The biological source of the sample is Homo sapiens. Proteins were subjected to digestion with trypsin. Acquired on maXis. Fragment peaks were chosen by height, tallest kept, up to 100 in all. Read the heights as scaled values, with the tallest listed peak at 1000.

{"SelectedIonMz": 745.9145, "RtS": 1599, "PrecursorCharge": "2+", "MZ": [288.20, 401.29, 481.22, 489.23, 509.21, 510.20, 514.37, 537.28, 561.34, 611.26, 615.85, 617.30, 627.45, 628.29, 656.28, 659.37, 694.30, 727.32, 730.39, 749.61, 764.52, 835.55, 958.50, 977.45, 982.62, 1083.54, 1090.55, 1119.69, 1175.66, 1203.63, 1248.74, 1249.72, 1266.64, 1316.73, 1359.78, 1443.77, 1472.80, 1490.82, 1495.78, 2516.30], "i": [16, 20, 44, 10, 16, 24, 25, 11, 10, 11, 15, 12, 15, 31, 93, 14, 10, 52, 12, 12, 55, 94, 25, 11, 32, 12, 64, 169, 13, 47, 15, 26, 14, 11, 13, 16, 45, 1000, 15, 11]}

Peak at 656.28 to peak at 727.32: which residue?
Gap of 71.04 observed, consistent with residue mass 71.04 for alanine (A).

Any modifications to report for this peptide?
None to report.

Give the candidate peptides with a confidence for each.
GGQEHFAHLLILR, confident

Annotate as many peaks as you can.
y_2 288.20, y_3 401.29, a_5 481.22, b_9++ 489.23, b_5 509.21, y_4 514.37, y_10-H2O++ 615.85, y_5 627.45, a_6 628.29, b_6 656.28, b_7 727.32, y_6 764.52, y_7 835.55, b_9 977.45, y_8 982.62, b_10 1090.55, y_9 1119.69, b_11 1203.63, y_10 1248.74, b_12 1316.73, y_11-NH3 1359.78, precursor 1490.82

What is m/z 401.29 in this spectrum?
Peak m/z 401.29 -> y_3: the last 3 residues (ILR), charge 1+.

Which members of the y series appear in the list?
y2, y3, y4, y5, y6, y7, y8, y9 and y10.